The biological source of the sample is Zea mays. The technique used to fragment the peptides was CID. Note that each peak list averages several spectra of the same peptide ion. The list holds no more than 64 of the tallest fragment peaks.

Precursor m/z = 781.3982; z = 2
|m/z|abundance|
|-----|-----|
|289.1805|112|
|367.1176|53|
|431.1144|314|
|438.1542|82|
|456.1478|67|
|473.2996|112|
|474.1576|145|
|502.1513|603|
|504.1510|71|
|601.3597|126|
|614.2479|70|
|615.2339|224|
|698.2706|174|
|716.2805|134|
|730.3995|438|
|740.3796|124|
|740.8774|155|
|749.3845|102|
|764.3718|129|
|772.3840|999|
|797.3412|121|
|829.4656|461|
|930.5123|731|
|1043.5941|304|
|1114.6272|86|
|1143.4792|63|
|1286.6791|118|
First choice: QM(ox)N(deam)GALTVEQALAAK (confident, 99%)
Modified residues: oxidation on M2 and deamidation on N3
Calculated mass: 1560.7818 Da
Share of listed intensity explained: 82%
Bonds covered: 9 of 14
Residues the ladder does not order: Q1-M2, N3-G4, A11-L12, A13-K15
Peaks accounted for:
y3	289.1805
b4-NH3	431.1144
y5	473.2996
b5-NH3	502.1513
y6	601.3597
b6-H2O	614.2479
b6-NH3	615.2339
b7-NH3	716.2805
y7	730.3995
parent-CH4SO++	749.3845
parent-H2O++	772.3840
y8	829.4656
y9	930.5123
y10	1043.5941
y11	1114.6272
b11-NH3	1143.4792
y13	1286.6791